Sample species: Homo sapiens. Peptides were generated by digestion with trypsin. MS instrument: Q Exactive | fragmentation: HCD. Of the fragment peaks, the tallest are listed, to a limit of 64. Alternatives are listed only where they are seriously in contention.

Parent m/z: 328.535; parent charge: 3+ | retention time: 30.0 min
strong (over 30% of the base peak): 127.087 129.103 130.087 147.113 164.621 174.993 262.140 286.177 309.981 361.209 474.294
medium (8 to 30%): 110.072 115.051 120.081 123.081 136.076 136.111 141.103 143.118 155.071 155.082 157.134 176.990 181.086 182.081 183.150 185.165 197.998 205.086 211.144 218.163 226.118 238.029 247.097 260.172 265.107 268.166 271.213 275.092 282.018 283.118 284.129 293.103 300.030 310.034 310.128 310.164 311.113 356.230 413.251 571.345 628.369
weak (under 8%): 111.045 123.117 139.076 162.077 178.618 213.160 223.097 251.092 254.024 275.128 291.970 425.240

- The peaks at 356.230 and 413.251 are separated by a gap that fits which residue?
  The two peaks differ by 57.021; this matches glycine (G), residue mass 57.021.

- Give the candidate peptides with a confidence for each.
  1) K[GG]IGPLVDK	very strong, 99%

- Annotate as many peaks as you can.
  y1-H2O at 129.103 | y1-NH3 at 130.087 | y1 at 147.113 | b2²⁺ at 178.618 | y2 at 262.140 | IGP internal at 268.166 | y5²⁺ at 286.177 | b2 at 356.230 | y3 at 361.209 | b3 at 413.251 | PLVD internal at 425.240 | y4 at 474.294 | y5 at 571.345 | y6 at 628.369

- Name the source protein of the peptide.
  Teneurin-2 (TENM2, Q9NT68), residues 2067 to 2074.

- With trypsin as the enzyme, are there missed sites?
  It has none.